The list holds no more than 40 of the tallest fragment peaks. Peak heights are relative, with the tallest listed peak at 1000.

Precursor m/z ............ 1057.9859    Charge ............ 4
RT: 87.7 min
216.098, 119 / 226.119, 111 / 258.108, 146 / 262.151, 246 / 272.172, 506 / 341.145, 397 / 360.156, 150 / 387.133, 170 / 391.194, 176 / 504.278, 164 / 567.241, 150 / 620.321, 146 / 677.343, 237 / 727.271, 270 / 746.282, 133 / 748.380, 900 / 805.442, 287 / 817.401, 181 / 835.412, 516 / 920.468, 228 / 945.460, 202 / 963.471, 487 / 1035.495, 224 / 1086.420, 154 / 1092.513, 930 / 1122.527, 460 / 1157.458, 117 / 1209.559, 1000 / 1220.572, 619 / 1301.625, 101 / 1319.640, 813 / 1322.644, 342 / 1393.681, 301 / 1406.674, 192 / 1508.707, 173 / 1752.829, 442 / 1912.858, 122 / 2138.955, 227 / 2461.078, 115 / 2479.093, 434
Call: [+304.2071]-GEEGASQEQVSGSSLPQDPEC[+57.0215]PFDALSSDDSTLLESR
Certainty: confident
Modified residues: a TMTpro tag on the N-terminus and carbamidomethylation on C21
Formula: C168[13C]7H275N45[15N]2O72S
Monoisotopic mass: 4227.9198 Da
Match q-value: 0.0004
Source protein: 1-phosphatidylinositol 3-phosphate 5-kinase (Pikfyve, A0A8I5YBG1)
Location: 929-965
Observed mass: 4227.914 Da
Annotation: SQ internal (216.098); PQ internal (226.119); QE internal (258.108); y2 (262.151); PQD internal (341.145); PFD internal (360.156); PEC[+57.0215] internal (387.133); y3 (391.194); y4 (504.278); PQDPE internal (567.241); b3 (620.321); b4 (677.343); PQDPEC[+57.0215] internal (727.271); PEC[+57.0215]PFD internal (746.282); b5 (748.380); y7 (805.442); b6-H2O (817.401); b6 (835.412); y8 (920.468); b7-H2O (945.460); b7 (963.471); y9 (1035.495); b8 (1092.513); y10 (1122.527); y11 (1209.559); b9 (1220.572); b10-H2O (1301.625); b10 (1319.640); y12 (1322.644); y13 (1393.681); b11 (1406.674); y14 (1508.707); y16 (1752.829); y17 (1912.858); y19 (2138.955); y22-H2O (2461.078); y22 (2479.093)

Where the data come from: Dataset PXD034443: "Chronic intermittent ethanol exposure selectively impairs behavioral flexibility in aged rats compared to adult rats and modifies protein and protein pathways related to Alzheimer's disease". The material is from Rattus norvegicus. The sample: material: hippocampus; time: aged (70 weeks old at start); tmt mix: ethanol gavage and water gavage rats; fraction: 2. Proteolysis was carried out with trypsin. Instrument: Q Exactive HF.